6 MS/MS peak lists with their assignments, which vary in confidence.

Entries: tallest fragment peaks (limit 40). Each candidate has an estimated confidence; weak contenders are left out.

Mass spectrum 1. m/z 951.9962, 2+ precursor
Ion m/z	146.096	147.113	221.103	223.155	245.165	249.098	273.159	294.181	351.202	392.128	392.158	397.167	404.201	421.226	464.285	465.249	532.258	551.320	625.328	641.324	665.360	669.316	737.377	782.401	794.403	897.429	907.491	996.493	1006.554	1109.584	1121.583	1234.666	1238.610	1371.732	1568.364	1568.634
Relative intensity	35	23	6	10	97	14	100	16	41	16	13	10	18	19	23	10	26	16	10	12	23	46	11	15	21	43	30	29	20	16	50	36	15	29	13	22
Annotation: b2 = 273.159, a2 = 245.165, y10 = 1121.583, b5 = 669.316, b7 = 897.429, y3 = 351.202, y11 = 1234.666, y8 = 907.491, y12 = 1371.732, b8 = 996.493, b4 = 532.258, y4 = 464.285, y1 = 147.113, y6 = 665.360, y7 = 794.403, y9 = 1006.554, b3 = 404.201, b9 = 1109.584, y5 = 551.320, y2 = 294.181, b10 = 1238.610, b6 = 782.401, a5 = 641.324, internal MQH = 397.167, internal HIDV = 465.249
Candidates, best first:
1. [+26.0157]-VFMQHIDVLENSLGFK - 0.90
Matched intensity: 82%
Bond coverage: 14 of 15
Neutral mass: 1901.978 Da

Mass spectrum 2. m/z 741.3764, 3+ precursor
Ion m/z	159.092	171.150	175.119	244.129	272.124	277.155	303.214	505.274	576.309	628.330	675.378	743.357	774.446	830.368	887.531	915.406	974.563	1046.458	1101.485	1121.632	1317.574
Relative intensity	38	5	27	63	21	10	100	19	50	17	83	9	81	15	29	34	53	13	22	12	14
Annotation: y2 = 303.214, y6 = 675.378, y7 = 774.446, internal DK = 244.129, y9 = 974.563, y5 = 576.309, imm. W = 159.092, b8 = 915.406, y8 = 887.531, y1 = 175.119, b9 = 1101.485, y4 = 505.274, b11-H2O = 1317.574, y10 = 1121.632, b6 = 743.357
Candidates, best first:
1. DVDK[+58.0055]LNGDWFSIVVASDKR - 0.65
2. [+58.0055]-DVDKLNGDWFSIVVASDKR - 0.05
These differ only in where the modification sits.
Neutral mass: 2221.107 Da

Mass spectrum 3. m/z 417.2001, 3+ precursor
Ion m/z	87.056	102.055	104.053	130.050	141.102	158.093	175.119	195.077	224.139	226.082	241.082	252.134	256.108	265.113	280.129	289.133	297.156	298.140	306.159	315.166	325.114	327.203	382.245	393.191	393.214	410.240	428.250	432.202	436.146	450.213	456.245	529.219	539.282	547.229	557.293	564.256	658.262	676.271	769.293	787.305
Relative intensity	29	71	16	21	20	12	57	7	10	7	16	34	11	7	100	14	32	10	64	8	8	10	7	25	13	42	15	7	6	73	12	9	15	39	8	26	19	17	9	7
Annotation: y4 = 450.213, imm. E = 102.055, y2 = 306.159, y1 = 175.119, b3-H2O = 410.240, y5-NH3 = 547.229, b2-H2O = 297.156, imm. N = 87.056, y5 = 564.256, y3 = 393.191, y6-NH3 = 676.271, imm. M = 104.053, b4-H2O = 539.282, b3 = 428.250, y2-NH3 = 289.133, y1-NH3 = 158.093, b2-NH3 = 298.140, b4 = 557.293, b2 = 315.166, y4-H2O = 432.202
Candidates, best first:
1. [+57.0215]-EKIEENGSMR - 0.70
Neutral mass: 1248.578 Da

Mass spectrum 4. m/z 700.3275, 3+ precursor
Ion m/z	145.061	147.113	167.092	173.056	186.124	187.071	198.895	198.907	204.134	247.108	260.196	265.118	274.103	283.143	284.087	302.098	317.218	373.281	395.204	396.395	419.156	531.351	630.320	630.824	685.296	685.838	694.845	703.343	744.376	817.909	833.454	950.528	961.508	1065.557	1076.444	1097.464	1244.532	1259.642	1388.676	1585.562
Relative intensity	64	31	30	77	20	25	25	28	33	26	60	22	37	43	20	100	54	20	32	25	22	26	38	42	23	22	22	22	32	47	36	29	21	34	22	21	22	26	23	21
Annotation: b3 = 302.098, b2 = 173.056, a2 = 145.061, y2 = 260.196, y14++ = 817.909, y11++ M+1 = 630.824, y11++ = 630.320, a3 = 274.103, y10 = 1065.557, y13++ = 744.376, y1 = 147.113, y9 = 950.528, y11 = 1259.642, internal GE = 187.071, y12 = 1388.676, y12++ = 694.845, y12-H2O++ = 685.838, b3-H2O = 284.087, y3 = 373.281
Candidates, best first:
1. DGEYFVEH[+57.0215]DGGNTFTILK - 0.70
Neutral mass: 2097.961 Da

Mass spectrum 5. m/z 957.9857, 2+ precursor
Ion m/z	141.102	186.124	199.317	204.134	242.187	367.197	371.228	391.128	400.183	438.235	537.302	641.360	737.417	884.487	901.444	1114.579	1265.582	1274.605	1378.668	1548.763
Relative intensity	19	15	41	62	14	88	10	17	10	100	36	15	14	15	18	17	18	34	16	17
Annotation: no ion series assigned
Candidates, best first: no reliable match
Neutral mass: 1913.957 Da

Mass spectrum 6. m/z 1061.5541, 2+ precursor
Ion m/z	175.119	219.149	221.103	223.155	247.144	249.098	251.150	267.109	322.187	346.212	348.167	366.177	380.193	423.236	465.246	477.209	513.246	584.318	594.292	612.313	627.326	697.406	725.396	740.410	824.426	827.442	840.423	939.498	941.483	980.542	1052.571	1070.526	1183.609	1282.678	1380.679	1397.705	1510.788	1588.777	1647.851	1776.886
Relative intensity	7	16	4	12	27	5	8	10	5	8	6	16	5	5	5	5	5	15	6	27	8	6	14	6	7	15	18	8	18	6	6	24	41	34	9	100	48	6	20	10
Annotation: y12 = 1397.705, y13 = 1510.788, y10 = 1183.609, y11 = 1282.678, b2 = 247.144, b5 = 612.313, y9 = 1070.526, y14 = 1647.851, y8 = 941.483, b7 = 840.423, a2 = 219.149, internal VQ[+0.9840]H = 366.177, a5 = 584.318, y7 = 827.442, b6 = 725.396, internal HI-CO = 223.155, internal Q[+0.9840]H = 267.109, y15 = 1776.886, y12-NH3 = 1380.679, b3 = 346.212, y5 = 627.326, internal HI = 251.150, b8 = 939.498, y14++ = 824.426, y1 = 175.119, a6 = 697.406, y6 = 740.410, b9 = 1052.571, y3 = 423.236, internal Q[+0.9840]HI = 380.193, y2 = 322.187, internal FVQ[+0.9840]H = 513.246, internal HIDV = 465.246
Candidates, best first:
1. VFVQ[+0.9840]HIDVLENSLGFTFR - 0.99
Matched intensity: 94%
Bond coverage: 15 of 17
Taxon: Rattus norvegicus
Neutral mass: 2121.094 Da

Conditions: Sample source (organism): Rattus norvegicus. Scent marks, urine or clitoral gland extracts diluted in 25 mM ammonium bicarbonate, in-solution trypsin digestion; nanoLC C18 (50 cm) 3-40% acetonitrile gradient, Q Exactive or Q Exactive HF, DDA top-10 HCD, label-free quantification. The proteins had been digested by trypsin.